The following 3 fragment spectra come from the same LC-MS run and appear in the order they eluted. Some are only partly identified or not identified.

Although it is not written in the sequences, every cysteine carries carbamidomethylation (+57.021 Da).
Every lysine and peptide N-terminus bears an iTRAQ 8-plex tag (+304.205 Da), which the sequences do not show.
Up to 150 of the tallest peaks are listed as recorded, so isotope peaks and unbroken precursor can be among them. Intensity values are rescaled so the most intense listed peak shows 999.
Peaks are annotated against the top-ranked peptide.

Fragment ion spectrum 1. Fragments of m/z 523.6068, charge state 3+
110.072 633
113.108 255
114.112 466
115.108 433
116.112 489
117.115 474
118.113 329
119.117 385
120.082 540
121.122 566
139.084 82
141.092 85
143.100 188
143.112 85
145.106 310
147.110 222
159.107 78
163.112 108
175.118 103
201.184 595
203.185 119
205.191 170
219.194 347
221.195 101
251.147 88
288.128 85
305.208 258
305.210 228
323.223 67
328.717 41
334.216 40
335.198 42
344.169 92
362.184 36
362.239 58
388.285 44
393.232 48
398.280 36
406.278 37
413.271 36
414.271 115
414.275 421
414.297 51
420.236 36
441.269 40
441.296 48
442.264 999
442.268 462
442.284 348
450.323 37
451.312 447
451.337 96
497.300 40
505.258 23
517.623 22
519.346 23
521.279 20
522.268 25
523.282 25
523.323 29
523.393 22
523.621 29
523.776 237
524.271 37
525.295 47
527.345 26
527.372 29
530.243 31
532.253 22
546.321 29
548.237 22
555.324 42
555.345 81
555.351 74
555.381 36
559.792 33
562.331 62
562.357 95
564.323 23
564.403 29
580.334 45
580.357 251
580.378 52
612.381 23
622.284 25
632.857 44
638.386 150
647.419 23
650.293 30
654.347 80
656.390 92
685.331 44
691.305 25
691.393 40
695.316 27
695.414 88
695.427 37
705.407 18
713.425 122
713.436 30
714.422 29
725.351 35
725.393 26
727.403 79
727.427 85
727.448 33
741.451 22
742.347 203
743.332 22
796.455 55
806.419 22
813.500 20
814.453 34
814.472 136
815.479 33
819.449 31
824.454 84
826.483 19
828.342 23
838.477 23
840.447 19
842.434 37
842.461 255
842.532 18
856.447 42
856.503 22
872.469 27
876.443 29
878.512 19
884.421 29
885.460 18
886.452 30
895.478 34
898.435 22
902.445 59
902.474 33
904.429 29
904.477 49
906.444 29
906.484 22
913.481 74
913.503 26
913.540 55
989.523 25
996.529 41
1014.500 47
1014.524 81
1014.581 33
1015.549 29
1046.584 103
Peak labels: [(110.07, "immonium H"), (113.11, "reporter"), (114.11, "reporter"), (115.11, "reporter"), (116.11, "reporter"), (117.12, "reporter"), (118.11, "reporter"), (119.12, "reporter"), (121.12, "reporter"), (305.21, "cleaved tag"), (451.31, "y1"), (517.62, "precursor-H2O 3+"), (523.62, "precursor 3+"), (555.35, "b2"), (562.36, "y2-H2O"), (580.36, "y2"), (612.38, "b3"), (727.40, "b4"), (727.43, "y3"), (824.45, "y4-H2O"), (842.43, "b5"), (842.46, "y4"), (1014.50, "y6")]
Proposed peptide: LHGDDFEK (60%)

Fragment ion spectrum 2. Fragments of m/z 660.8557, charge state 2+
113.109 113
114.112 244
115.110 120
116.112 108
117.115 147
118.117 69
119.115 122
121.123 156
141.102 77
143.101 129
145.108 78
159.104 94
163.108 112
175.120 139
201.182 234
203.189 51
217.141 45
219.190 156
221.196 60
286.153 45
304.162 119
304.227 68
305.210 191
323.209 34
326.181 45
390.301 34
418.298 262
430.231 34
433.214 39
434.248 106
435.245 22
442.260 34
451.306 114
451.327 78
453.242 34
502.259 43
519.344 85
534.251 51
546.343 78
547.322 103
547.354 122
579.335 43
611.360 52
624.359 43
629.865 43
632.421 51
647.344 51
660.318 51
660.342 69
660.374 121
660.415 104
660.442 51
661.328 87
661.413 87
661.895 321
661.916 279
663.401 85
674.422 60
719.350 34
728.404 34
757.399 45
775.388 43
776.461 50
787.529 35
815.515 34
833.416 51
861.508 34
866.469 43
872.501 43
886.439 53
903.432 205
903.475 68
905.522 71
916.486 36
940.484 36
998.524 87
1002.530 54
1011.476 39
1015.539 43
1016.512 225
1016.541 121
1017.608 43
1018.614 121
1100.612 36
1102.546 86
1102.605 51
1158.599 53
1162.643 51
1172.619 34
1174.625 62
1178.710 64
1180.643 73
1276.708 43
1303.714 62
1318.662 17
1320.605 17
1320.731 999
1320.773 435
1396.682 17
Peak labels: [(113.11, "reporter"), (114.11, "reporter"), (115.11, "reporter"), (116.11, "reporter"), (117.12, "reporter"), (118.12, "reporter"), (119.12, "reporter"), (175.12, "y1"), (286.15, "y2-H2O"), (304.16, "y2"), (390.30, "a1"), (418.30, "b1"), (433.21, "y3"), (534.25, "y4"), (647.34, "y5"), (674.42, "b3"), (757.40, "y6-H2O"), (775.39, "y6"), (886.44, "y7-NH3"), (1017.61, "b6")]
Proposed peptide: IQQLTEER (85%)

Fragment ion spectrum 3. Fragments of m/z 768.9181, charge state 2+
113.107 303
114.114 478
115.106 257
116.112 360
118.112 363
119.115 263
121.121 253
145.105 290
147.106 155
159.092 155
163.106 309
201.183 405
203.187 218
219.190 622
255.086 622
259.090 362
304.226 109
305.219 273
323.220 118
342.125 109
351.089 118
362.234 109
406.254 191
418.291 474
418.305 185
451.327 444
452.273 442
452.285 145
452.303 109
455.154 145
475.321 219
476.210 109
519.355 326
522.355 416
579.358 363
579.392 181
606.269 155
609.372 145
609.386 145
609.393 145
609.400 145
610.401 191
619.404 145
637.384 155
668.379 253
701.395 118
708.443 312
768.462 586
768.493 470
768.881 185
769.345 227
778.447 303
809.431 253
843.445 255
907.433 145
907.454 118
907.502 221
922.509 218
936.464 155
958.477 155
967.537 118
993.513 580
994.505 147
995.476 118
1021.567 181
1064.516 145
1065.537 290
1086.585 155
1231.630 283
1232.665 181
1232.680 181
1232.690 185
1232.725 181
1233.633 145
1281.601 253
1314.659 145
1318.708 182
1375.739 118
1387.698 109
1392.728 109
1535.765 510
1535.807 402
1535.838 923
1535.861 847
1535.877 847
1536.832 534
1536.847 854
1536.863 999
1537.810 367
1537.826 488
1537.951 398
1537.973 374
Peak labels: [(113.11, "reporter"), (114.11, "reporter"), (115.11, "reporter"), (116.11, "reporter"), (118.11, "reporter"), (119.12, "reporter"), (121.12, "reporter"), (451.33, "y1"), (452.29, "b1"), (522.36, "y2"), (809.43, "y5"), (843.45, "b4"), (922.51, "y6"), (958.48, "b5"), (1536.85, "precursor")]
Proposed peptide: FYIDDGAK (80%)

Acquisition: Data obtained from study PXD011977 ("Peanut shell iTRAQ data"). Species of origin: Arachis hypogaea. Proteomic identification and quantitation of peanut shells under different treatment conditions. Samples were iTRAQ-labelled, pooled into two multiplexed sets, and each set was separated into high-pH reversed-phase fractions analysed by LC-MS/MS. The sample: run type: fraction series; material: shell; extract: high-pH reversed-phase peptide fraction; itraq channels: mixed treatment conditions. Cleaved with trypsin. Acquisition was done on TripleTOF 5600.